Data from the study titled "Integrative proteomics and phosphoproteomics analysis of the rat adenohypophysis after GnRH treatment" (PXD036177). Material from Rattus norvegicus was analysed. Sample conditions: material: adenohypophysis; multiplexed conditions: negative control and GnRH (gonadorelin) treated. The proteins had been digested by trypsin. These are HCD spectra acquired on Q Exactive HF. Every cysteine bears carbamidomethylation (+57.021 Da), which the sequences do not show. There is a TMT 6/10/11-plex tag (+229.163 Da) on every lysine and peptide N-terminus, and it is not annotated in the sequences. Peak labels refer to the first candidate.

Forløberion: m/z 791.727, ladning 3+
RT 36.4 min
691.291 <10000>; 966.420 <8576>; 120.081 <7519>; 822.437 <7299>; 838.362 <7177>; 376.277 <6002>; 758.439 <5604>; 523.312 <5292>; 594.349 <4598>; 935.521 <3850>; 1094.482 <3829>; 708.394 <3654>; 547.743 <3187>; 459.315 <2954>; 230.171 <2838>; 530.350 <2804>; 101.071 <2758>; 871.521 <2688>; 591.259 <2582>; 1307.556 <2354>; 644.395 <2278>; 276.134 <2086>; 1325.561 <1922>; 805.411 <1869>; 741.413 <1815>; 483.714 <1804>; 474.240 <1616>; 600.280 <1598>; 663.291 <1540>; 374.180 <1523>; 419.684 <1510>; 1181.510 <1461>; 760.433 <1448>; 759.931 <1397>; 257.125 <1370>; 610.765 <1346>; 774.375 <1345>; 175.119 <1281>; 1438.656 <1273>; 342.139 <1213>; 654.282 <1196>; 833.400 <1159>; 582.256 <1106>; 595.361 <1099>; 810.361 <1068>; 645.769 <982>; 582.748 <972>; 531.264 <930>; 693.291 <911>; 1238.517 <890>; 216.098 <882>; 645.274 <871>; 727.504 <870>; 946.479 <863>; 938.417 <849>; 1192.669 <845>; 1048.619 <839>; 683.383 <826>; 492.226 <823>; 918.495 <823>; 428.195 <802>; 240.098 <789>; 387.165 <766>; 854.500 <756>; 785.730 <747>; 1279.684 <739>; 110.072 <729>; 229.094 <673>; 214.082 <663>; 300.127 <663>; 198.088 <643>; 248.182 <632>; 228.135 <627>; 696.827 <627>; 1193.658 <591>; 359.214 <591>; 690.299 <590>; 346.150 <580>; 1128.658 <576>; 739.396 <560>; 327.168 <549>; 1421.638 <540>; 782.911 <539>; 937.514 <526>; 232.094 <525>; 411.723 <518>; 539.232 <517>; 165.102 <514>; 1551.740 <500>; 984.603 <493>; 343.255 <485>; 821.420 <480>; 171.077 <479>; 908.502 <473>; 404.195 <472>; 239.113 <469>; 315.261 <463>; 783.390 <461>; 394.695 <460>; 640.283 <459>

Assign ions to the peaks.
imm Q at 101.071, imm F at 120.081, QS-H2O internal at 198.088, SGS-H2O internal at 214.082, QS internal at 216.098, LN internal at 228.135, NN internal at 229.094, whole tag at 230.171, SGS internal at 232.094, QQ internal at 257.125, FQ internal at 276.134, b1+ at 359.214, y1+ at 376.277, FQQ internal at 404.195, y5++ at 411.723, y2-CH4SO+ at 459.315, b2+ at 474.240, y2+ at 523.312, y3-CH4SO+ at 530.350, b3+ at 531.264, y3+ at 594.349, y4-CH4SO+ at 644.395, b4+ at 691.291, y4+ at 708.394, y5-CH4SO+ at 758.439, precursor-H2O+++ at 785.730, y5-NH3+ at 805.411, y5+ at 822.437, b5+ at 838.362, y6-CH4SO+ at 871.521, y6-NH3+ at 918.495, y6+ at 935.521, b6+ at 966.420, y7-CH4SO+ at 984.603, b7+ at 1094.482, y9-CH4SO+ at 1128.658, b8+ at 1181.510, y9+ at 1192.669, y10+ at 1279.684, b10-H2O+ at 1307.556, b10+ at 1325.561, b11-NH3+ at 1421.638, b11+ at 1438.656, b12+ at 1551.740

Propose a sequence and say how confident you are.
EN(deam)GCFQQSGSLLNNAM(ox)K
Chance of being right: 99%

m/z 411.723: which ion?
The peak at m/z 411.723 comes from y5++, that is, the last 5 residues (NNAMK), charge 2+.